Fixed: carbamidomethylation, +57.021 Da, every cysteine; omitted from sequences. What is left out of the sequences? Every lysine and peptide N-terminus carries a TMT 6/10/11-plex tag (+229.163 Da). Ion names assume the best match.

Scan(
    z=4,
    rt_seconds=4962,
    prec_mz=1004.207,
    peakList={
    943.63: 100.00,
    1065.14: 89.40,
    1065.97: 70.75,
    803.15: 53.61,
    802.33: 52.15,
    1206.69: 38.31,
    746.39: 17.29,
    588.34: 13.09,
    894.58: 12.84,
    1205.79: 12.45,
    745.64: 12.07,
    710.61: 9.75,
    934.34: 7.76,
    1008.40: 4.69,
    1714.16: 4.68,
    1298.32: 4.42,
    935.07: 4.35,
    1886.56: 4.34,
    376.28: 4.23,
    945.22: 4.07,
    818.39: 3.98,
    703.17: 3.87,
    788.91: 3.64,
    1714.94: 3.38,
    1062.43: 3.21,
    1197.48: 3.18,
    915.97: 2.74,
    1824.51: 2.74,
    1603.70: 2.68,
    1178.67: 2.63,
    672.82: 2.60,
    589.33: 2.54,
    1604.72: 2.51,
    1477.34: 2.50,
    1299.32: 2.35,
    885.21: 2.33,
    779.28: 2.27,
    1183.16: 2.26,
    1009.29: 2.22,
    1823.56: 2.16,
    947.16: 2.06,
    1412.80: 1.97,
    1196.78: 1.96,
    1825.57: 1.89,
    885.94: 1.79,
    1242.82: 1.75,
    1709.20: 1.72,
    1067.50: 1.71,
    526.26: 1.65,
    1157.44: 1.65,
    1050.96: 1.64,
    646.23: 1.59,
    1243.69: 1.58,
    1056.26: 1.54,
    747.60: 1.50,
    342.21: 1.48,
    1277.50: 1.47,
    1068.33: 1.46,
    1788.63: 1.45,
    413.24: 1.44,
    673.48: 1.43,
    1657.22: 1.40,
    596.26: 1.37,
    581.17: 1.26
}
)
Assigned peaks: y1 = 376.28, y3 = 588.34, y5 = 818.39, y7 = 1062.43, y13 = 1788.63, y14^2+ = 943.63, y19^2+ = 1205.79, y21^2+ = 1298.32, b5 = 779.28, b11^2+ = 710.61, b12^2+ = 746.39, b13^2+ = 802.33, b15^2+ = 915.97, b17^2+ = 1008.40, b18^2+ = 1065.14, y14-H3PO4^2+ = 894.58, y3 isotope = 589.33
Peptide candidates:
1. MLPHAPGVQMQAIPEDAIPEES[Phospho]GDEDEDDPDK	99%
Formula: C161[13C]8H264N39[15N]2O65PS2 | From protein: Histone deacetylase 1 (HDAC1, Q13547)

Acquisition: Derived from Homo sapiens. Sample details: strain: HEK293T; material: cells; extract: phosphopeptide enrichment (Fe-NTA); fraction: 6. Digestion of the proteins employed trypsin. Fragmentation: CID; instrument: Orbitrap Fusion Lumos. Fragment masses are of low resolution, good to about 0.5 m/z.